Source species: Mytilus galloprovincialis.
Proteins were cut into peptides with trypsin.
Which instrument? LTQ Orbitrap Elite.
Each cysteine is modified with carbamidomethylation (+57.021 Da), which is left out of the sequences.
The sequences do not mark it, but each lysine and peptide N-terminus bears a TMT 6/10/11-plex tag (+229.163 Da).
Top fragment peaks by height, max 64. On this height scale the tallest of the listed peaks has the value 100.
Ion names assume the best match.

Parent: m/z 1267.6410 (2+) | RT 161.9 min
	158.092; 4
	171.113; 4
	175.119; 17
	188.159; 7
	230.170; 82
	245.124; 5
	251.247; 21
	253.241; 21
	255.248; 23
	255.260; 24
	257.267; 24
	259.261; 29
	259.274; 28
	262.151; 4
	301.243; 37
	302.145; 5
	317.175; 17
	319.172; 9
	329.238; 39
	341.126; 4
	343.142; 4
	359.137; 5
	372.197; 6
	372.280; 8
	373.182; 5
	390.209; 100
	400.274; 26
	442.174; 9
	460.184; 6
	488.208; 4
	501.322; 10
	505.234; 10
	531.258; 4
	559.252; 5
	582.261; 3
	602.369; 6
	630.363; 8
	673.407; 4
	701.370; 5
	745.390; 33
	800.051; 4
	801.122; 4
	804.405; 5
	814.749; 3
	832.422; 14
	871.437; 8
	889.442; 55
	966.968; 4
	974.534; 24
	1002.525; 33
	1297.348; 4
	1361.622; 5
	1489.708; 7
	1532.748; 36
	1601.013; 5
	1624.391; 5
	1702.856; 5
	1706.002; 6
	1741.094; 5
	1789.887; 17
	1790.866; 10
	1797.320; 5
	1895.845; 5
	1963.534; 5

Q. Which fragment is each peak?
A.
- 175.119: y1 +R
- 262.151: y2 +S
- 319.172: y3 +G
- 390.209: y4 +A
- 505.234: y5 +D
- 804.405: y7 +WI
- 1532.748: y14
- 1702.856: y16 +GI
- 1789.887: y17 +S
- 329.238: b1 +V
- 400.274: b2 +A
- 501.322: b3 +T
- 630.363: b4 +E
- 745.390: b5 +D
- 832.422: b6 +S
- 889.442: b7 +G
- 1002.525: b8 +I
- 158.092: y1-NH3
- 245.124: y2-NH3
- 302.145: y3-NH3
- 372.197: y4-H2O
- 373.182: y4-NH3
- 488.208: y5-NH3
- 871.437: b7-H2O
- 301.243: a1
- 372.280: a2
- 602.369: a4
- 974.534: a8
- 171.113: int. GI
- 341.126: int. PTC-H2O
- 359.137: int. PTC
- 460.184: int. PTCT
- 559.252: int. PTCTV
- 230.170: whole tag

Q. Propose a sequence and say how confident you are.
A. VATEDSGIPTCTVGLWIDAGSR (confident, 99%)